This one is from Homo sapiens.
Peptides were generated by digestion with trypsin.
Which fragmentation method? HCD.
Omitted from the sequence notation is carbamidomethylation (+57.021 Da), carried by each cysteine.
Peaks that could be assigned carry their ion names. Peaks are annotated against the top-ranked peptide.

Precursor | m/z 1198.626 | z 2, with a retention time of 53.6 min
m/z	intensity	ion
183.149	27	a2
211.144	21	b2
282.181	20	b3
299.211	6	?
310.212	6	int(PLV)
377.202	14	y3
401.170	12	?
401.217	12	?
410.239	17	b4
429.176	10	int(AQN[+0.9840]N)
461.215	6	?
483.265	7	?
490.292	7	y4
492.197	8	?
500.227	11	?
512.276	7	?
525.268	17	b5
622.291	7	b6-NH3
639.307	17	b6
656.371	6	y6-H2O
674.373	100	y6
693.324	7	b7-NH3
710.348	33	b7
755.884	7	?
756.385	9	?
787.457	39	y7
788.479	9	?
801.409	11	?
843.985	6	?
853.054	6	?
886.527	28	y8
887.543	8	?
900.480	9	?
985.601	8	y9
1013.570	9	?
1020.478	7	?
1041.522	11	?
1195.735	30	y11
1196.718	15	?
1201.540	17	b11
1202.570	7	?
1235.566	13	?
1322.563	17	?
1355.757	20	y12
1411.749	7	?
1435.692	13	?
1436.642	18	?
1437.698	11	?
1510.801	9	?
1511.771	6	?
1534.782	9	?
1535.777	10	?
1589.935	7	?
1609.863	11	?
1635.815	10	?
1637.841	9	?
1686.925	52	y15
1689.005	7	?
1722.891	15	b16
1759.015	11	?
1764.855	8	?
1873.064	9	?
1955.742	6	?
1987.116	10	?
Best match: PIAQN[+0.9840]NAPSFCPLVVLPSLTEK
Confidence: 0.90
Calculated mass: 2395.2457 Da
Intensity explained: 57%
Cleavages seen: 14 of 21
Measured neutral mass: 2395.237 Da
Order not fixed by the main ion series: P1-I2, P8-F10, P12-L13, P17-S18, T20-K22